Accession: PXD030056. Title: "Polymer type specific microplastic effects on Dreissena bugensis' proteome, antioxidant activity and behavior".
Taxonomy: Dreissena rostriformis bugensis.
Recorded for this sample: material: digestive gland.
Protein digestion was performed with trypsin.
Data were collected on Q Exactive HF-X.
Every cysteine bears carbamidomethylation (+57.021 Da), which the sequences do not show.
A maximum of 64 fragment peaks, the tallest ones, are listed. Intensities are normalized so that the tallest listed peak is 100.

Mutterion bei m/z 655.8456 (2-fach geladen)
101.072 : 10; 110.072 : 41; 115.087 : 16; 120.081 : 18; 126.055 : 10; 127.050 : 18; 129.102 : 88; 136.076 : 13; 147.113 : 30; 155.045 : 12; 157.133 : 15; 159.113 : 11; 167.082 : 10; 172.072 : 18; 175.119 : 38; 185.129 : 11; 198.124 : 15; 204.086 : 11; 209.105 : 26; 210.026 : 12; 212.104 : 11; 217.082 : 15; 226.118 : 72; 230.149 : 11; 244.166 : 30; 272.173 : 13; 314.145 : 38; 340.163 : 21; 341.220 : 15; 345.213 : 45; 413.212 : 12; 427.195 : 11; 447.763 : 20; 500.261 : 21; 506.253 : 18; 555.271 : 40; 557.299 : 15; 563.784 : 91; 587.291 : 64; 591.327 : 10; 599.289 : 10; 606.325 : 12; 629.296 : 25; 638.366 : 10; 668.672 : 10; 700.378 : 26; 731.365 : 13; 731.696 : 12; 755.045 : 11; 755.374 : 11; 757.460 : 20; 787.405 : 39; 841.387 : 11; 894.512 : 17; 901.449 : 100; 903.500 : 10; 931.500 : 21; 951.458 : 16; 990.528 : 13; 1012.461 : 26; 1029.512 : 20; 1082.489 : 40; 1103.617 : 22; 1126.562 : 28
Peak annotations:
m/z 101.072: immonium Q
m/z 157.133: a2
m/z 175.119: y1
m/z 185.129: b2
m/z 272.173: y2
m/z 340.163: int. PQN
m/z 427.195: int. PQNS
m/z 500.261: y5
m/z 506.253: y10-H2O++
m/z 555.271: y11-NH3++
m/z 563.784: y11++
m/z 587.291: y6
m/z 700.378: y7
m/z 787.405: y8
m/z 901.449: y9
m/z 1029.512: y10
m/z 1126.562: y11
Ranked matches:
* IAPQNSLSGGNPR: 99%
Modified residues: none; Molecular formula: C54H91N19O19; Share of listed intensity explained: 37%; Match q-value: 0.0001; Neutral mass: 1309.677 Da